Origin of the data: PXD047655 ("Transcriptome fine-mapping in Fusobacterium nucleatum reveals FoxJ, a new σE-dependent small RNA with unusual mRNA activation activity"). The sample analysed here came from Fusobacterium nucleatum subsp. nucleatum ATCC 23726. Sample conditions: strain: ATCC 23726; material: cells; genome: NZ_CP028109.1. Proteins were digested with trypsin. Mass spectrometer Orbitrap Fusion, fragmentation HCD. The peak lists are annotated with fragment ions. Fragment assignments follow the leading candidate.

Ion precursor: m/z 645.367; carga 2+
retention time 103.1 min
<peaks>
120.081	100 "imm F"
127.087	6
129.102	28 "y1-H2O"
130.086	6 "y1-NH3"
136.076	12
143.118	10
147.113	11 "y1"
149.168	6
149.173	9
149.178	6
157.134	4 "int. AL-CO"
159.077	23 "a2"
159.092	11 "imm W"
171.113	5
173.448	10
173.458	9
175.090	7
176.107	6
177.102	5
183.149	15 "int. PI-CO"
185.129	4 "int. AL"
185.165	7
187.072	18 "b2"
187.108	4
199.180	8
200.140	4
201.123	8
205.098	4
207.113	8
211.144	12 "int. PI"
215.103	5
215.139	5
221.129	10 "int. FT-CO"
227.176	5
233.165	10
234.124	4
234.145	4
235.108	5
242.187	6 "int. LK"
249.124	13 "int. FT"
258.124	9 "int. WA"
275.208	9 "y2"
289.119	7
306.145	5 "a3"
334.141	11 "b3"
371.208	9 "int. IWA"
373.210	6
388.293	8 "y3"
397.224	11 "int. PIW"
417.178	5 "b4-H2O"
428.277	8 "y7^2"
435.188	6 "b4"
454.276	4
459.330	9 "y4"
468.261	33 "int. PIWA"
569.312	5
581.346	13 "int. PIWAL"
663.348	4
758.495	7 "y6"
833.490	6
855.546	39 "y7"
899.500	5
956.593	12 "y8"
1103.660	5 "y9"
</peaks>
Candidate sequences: {"DAFTPIWALKK": "99%"}
Molecular formula: C63H96N14O15
Calculated monoisotopic mass: 1288.7180 Da
Intensity explained: 69%
Cleavages seen: 8 of 10
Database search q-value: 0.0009
Source protein: Glutamate dehydrogenase (gluD, D5RE87)
Protein positions: 382-392
Specificity: one end was not made by the enzyme